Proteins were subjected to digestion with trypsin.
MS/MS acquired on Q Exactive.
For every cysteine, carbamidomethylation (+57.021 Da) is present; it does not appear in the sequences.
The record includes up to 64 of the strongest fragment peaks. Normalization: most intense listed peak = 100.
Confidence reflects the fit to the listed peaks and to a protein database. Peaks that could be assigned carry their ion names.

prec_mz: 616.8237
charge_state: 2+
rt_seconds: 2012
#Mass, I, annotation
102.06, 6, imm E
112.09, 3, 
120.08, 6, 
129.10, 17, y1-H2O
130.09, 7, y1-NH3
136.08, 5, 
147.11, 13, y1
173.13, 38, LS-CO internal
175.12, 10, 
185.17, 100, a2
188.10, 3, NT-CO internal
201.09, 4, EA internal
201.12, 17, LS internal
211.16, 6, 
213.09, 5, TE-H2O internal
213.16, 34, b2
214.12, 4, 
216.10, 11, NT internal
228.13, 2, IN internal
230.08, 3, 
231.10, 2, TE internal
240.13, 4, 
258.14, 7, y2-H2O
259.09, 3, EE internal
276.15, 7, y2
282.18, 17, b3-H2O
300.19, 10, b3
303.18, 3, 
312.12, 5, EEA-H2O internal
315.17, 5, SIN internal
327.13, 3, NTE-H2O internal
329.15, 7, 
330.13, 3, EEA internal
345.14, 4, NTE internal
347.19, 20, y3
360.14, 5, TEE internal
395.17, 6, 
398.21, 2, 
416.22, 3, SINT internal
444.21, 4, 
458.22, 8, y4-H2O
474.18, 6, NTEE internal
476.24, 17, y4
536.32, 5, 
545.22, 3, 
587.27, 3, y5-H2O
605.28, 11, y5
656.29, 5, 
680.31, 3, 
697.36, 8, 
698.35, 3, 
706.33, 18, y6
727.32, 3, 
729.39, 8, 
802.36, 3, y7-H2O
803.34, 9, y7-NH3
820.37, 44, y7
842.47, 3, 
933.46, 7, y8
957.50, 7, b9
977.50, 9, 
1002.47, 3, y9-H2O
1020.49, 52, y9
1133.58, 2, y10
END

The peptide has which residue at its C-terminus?
Lysine (K).

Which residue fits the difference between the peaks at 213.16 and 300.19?
The gap comes to 87.03. The residue that fits is serine (S), residue mass 87.03.

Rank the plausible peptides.
VLSINTEEAEK 99%

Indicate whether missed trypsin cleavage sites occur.
No.

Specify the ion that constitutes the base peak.
Peak m/z 185.17 -> a2: the first 2 residues (VL), charge 1+, minus CO.

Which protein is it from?
Selenium-dependent molybdenum hydroxylase 1 (HMPREF9195_00863, A0AA87NTT9, Treponema medium), residues 217 to 227.

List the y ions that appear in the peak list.
y1, y2, y3, y4, y5, y6, y7, y8, y9 and y10.